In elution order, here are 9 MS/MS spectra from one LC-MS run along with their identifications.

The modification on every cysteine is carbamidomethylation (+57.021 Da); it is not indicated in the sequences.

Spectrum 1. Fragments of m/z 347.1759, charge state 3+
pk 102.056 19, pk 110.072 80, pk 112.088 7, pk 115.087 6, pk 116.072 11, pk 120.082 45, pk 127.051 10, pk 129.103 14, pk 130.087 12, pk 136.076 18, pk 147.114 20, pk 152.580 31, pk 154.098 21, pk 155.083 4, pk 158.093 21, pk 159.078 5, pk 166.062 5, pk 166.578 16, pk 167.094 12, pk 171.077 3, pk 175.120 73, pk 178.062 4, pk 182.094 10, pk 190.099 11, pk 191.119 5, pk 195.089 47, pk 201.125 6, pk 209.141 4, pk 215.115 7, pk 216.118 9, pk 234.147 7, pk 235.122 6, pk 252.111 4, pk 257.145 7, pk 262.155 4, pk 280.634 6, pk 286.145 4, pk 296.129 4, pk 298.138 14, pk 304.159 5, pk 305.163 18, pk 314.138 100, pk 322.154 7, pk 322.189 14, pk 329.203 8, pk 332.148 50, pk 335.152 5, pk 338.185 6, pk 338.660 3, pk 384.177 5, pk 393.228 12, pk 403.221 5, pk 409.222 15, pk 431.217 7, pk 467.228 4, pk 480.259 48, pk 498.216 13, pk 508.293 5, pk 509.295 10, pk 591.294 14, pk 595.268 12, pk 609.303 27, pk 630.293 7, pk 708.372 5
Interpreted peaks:
* 314.138 = b_3-H2O
* 110.072 = imm. H
* 175.120 = y_1
* 332.148 = b_3
* 480.259 = y_4
* 195.089 = b_2
* 120.082 = imm. F
* 609.303 = y_5
* 158.093 = y_1-NH3
* 102.056 = imm. E
* 305.163 = y_2-NH3
* 166.578 = b_3++
* 591.294 = y_5-H2O
* 322.189 = y_2
* 393.228 = y_3
* 167.094 = a_2
* 112.088 = imm. R-NH3
* 431.217 = b_4
* 280.634 = b_5++
* 708.372 = y_6
* 159.078 = int SA
* 403.221 = a_4
Hits:
1. HGHVESAFR [0.99]

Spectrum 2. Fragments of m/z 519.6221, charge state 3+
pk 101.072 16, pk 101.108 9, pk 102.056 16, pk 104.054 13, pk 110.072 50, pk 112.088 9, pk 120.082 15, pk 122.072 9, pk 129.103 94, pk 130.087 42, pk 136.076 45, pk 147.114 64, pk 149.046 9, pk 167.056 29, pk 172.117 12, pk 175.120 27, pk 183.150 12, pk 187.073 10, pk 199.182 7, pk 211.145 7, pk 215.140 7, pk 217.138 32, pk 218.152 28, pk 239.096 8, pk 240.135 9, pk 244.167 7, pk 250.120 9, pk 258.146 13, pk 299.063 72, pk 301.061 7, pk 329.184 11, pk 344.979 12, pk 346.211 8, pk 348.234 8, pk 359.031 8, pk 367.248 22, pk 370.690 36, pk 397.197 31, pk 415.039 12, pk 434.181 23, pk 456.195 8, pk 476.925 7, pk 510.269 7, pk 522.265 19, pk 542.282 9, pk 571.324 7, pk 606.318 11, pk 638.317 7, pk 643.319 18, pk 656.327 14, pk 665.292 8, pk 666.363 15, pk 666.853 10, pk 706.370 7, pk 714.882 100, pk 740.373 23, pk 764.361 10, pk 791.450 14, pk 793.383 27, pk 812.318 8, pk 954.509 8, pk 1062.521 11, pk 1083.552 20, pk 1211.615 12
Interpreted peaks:
* 714.882 = y_12++
* 129.103 = y_1-H2O
* 147.114 = y_1
* 136.076 = imm. Y
* 130.087 = y_1-NH3
* 218.152 = y_2
* 367.248 = int PIR
* 102.056 = imm. E
* 101.072 = imm. Q
* 666.363 = y_11++
* 329.184 = y_3-NH3
* 1062.521 = y_9
* 112.088 = imm. R-NH3
* 101.108 = a_1
* 346.211 = y_3
* 706.370 = y_12-NH3++
* 638.317 = y_5
* 476.925 = y_12+++
Hits:
1. KPIRPPTEYEQAK [0.99]

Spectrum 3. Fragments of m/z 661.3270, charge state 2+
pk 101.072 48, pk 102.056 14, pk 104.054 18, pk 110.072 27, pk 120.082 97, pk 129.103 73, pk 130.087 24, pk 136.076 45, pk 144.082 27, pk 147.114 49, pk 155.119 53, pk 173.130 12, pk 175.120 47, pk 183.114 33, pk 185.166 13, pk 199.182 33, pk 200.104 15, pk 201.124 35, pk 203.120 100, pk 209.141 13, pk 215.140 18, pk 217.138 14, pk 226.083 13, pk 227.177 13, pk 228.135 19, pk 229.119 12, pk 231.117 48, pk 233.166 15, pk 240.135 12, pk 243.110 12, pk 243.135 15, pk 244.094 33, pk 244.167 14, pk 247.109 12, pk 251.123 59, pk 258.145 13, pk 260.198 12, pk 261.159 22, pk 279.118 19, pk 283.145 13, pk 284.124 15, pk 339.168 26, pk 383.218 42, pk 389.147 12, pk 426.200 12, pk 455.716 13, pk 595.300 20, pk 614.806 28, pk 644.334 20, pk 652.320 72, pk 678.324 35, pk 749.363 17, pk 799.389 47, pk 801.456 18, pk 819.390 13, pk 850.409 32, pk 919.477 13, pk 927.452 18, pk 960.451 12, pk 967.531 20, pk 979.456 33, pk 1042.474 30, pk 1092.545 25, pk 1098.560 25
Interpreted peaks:
* 120.082 = imm. F
* 129.103 = y_1-H2O
* 652.320 = precursor-H2O++
* 147.114 = y_1
* 101.072 = a_1
* 339.168 = b_3-NH3
* 130.087 = y_1-NH3
* 102.056 = imm. E
* 819.390 = y_8
* 258.145 = y_2-H2O
* 226.083 = b_2-NH3
* 243.110 = b_2
Hits:
1. QNLFDAQGATEK [0.90]

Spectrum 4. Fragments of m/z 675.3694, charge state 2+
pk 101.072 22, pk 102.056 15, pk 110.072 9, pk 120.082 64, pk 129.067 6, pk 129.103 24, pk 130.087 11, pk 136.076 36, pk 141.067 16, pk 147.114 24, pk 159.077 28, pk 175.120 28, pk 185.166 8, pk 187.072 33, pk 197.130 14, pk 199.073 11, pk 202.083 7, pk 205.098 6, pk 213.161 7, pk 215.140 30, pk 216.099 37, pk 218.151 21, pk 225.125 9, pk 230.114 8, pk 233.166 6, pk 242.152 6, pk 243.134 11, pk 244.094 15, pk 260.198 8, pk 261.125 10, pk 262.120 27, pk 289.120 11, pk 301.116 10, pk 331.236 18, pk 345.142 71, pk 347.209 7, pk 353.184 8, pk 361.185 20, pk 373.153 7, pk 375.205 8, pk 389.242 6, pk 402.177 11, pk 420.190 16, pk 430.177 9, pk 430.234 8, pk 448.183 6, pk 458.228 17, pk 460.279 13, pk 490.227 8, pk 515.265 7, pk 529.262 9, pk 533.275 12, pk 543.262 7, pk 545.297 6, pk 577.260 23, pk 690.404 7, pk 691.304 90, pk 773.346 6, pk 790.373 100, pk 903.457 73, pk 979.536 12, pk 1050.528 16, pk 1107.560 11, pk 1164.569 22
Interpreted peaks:
* 215.140 = a_2
* 147.114 = y_1
* 129.103 = y_1-H2O
* 101.072 = imm. Q
* 458.228 = b_4
* 102.056 = a_1
* 979.536 = y_9
* 130.087 = y_1-NH3
* 243.134 = b_2
* 225.125 = b_2-H2O
* 260.198 = y_2
* 430.234 = a_4
* 353.184 = b_3-H2O
* 690.404 = y_6
* 545.297 = y_10-H2O++
* 389.242 = y_3
Hits:
1. EIQSTTSTIELK [0.90]

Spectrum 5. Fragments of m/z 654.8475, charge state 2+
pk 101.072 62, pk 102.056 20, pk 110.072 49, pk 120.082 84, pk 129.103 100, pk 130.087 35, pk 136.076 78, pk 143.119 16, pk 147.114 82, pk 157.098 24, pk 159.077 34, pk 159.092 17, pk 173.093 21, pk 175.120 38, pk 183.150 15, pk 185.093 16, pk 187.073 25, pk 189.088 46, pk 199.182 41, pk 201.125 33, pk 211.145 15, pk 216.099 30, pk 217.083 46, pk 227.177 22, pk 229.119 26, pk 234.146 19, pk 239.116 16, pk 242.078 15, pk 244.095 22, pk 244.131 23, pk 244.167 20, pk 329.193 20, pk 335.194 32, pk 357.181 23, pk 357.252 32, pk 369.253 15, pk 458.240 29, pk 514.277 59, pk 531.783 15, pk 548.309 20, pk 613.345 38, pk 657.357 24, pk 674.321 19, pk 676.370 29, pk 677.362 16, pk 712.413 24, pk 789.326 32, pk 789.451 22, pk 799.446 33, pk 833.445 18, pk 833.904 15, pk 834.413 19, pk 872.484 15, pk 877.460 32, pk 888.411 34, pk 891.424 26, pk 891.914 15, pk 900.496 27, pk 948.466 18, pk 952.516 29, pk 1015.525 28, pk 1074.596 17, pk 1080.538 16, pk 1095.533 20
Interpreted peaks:
* 129.103 = y_1-H2O
* 147.114 = y_1
* 136.076 = imm. Y
* 101.072 = imm. Q
* 130.087 = y_1-NH3
* 201.125 = a_2
* 335.194 = y_3
* 952.516 = y_8
* 676.370 = y_6
* 229.119 = b_2
* 357.181 = b_3
* 789.451 = y_7
* 548.309 = y_5
* 531.783 = y_9-H2O++
Hits:
1. LDQYLQNVSTK [0.99]

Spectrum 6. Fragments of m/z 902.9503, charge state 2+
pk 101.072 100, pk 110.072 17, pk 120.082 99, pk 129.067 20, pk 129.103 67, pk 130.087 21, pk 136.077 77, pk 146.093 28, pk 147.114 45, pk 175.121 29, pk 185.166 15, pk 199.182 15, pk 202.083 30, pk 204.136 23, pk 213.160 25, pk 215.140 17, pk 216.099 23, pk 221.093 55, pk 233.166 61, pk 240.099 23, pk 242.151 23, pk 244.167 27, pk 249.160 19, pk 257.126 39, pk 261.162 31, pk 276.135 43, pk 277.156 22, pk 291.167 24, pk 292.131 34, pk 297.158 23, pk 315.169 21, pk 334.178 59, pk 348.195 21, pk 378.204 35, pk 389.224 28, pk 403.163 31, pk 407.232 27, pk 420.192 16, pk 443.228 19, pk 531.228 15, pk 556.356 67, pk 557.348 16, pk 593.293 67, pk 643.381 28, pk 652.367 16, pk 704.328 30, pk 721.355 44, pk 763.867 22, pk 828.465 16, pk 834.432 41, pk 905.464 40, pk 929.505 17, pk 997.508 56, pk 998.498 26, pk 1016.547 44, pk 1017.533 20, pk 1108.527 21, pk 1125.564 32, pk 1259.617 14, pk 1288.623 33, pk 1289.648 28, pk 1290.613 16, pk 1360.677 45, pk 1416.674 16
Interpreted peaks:
* 101.072 = imm. Q
* 120.082 = imm. F
* 136.077 = imm. Y
* 129.103 = y_1-H2O
* 593.293 = y_6
* 233.166 = a_2
* 997.508 = y_9
* 147.114 = y_1
* 721.355 = y_7
* 834.432 = y_8
* 378.204 = y_4
* 1288.623 = y_11
* 1125.564 = y_10
* 261.162 = b_2
* 704.328 = y_7-NH3
* 389.224 = b_3
* 291.167 = y_3
* 204.136 = y_2
* 763.867 = y_13-H2O++
* 130.087 = y_1-NH3
* 1108.527 = y_10-NH3
* 420.192 = int QQY
* 1416.674 = y_12
Hits:
1. LFQQYQYIQSQSSGK [0.99]

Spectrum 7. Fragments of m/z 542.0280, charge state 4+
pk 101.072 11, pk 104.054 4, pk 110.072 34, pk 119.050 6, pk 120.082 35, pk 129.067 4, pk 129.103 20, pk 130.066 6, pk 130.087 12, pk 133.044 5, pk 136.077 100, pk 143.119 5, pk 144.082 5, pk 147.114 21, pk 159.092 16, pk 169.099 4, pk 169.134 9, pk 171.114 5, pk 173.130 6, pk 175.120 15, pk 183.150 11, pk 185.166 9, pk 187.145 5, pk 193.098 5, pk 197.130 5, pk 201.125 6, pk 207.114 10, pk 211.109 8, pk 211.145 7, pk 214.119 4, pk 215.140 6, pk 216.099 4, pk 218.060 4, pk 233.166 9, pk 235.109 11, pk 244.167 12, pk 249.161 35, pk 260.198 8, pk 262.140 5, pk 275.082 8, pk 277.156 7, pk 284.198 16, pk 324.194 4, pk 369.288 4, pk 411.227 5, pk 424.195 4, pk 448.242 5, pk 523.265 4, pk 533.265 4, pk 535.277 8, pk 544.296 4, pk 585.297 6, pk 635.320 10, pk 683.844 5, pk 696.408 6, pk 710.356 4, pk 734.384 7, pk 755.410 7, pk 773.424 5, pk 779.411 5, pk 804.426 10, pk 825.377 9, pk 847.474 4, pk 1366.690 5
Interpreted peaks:
* 136.077 = imm. Y
* 249.161 = a_2
* 110.072 = imm. H
* 147.114 = y_1
* 129.103 = y_1-H2O
* 159.092 = imm. W
* 130.087 = y_1-NH3
* 635.320 = y_12++
* 169.134 = int PV-CO
* 277.156 = b_2
* 755.410 = y_7
* 585.297 = y_5
* 1366.690 = y_13
* 448.242 = y_4
* 197.130 = int PV
* 143.119 = int GL-CO
* 262.140 = y_2
* 171.114 = int GL
* 683.844 = y_13++
* 214.119 = int VN
* 424.195 = int NTAH
* 216.099 = int NT
Hits:
1. YIVNTAHPVDGGWGLHSVDK [0.90]

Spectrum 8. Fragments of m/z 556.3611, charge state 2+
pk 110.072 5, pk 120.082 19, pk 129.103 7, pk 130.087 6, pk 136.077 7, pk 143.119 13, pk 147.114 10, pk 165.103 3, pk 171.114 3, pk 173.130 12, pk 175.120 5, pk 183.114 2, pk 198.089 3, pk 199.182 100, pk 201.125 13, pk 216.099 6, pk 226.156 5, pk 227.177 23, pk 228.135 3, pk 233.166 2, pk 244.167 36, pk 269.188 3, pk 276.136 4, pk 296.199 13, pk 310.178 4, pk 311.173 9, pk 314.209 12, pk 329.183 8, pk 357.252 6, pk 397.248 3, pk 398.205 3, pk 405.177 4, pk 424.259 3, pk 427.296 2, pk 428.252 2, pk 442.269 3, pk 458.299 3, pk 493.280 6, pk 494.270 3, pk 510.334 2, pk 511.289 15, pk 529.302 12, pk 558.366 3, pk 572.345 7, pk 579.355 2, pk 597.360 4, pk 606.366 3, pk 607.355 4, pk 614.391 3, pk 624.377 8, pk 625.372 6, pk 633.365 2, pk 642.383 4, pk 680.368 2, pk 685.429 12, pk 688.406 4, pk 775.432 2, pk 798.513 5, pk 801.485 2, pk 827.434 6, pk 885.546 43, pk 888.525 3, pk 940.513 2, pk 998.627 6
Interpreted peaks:
* 199.182 = a_2
* 885.546 = y_8
* 244.167 = y_2
* 227.177 = b_2
* 201.125 = int IS
* 296.199 = b_3-H2O
* 173.130 = int IS-CO
* 314.209 = b_3
* 685.429 = y_6
* 147.114 = y_1
* 311.173 = int LNT-H2O
* 329.183 = int LNT
* 129.103 = y_1-H2O
* 572.345 = y_5
* 130.087 = y_1-NH3
* 998.627 = y_9
* 357.252 = y_3
* 216.099 = int NT
* 226.156 = y_2-H2O
* 798.513 = y_7
* 198.089 = int NT-H2O
* 228.135 = int LN
* 458.299 = y_4
* 442.269 = int LLNT
* 427.296 = b_4
* 428.252 = int SLLN
* 183.114 = int IS-H2O
Hits:
1. IISLLNTLPK [0.99]

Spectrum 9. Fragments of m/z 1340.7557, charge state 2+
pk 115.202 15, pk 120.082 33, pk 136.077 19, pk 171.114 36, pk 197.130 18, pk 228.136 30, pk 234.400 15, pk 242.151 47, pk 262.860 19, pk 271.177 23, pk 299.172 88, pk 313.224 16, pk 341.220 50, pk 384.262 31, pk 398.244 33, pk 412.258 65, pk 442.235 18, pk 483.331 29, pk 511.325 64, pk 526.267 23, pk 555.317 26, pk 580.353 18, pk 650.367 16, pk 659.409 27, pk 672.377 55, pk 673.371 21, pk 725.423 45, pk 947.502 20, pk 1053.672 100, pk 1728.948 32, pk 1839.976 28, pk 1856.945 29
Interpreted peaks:
* 1053.672 = y_10
* 299.172 = int LNA
* 412.258 = b_5
* 511.325 = b_6
* 341.220 = b_4
* 242.151 = int IGA
* 725.423 = b_8
* 171.114 = b_2
* 120.082 = imm. F
* 1728.948 = y_16
* 384.262 = a_5
* 228.136 = int VQ
* 483.331 = a_6
* 659.409 = y_6
* 442.235 = int VDVQ
* 313.224 = a_4
Hits:
1. AVIGAVVDVQFDEGNLPAILNALTLK [0.90]

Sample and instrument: The specimen is from Candida albicans. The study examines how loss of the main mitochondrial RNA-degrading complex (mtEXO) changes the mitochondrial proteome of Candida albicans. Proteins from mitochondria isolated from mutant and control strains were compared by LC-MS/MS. Sample details: material: isolated mitochondria; extract: FASP trypsin digest. The enzyme used for digestion was trypsin. Instrument: LTQ Orbitrap Elite (fragmentation by HCD).